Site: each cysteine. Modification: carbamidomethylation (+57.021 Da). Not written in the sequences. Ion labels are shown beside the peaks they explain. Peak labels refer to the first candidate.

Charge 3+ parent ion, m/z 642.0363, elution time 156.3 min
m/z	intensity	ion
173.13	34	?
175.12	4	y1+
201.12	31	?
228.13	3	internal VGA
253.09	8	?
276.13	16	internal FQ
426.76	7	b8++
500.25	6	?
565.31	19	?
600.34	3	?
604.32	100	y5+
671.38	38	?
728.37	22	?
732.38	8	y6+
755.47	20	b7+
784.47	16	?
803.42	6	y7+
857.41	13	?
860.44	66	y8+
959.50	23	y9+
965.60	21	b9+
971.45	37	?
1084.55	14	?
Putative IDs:
1. ILKATIDPLVGAQPFQGR 45%
2. IIKATIDPLVGAQPFQGR 45%
I/L variants: identical fragment masses.
Probable second peptide in the scan: SLLNEYGYGLR [z=2] - b2+ 201.12, y5+ 565.31, y6+ 728.37, y7+ 857.41, y8+ 971.45, y9+ 1084.55

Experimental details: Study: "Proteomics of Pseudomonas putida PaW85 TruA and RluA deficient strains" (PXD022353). The sample analysed here came from Pseudomonas putida KT2440. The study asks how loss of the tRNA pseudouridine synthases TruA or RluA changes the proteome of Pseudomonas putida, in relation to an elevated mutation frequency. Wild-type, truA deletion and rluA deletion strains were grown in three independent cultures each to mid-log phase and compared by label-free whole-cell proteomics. Sample conditions: strain: PaW85 (KT2440 isogenic); material: whole cells; genotype: rluA deletion; medium: M9 glucose + casamino acids; time: mid-log phase. Protein cleavage by trypsin. MS used: LTQ Orbitrap XL.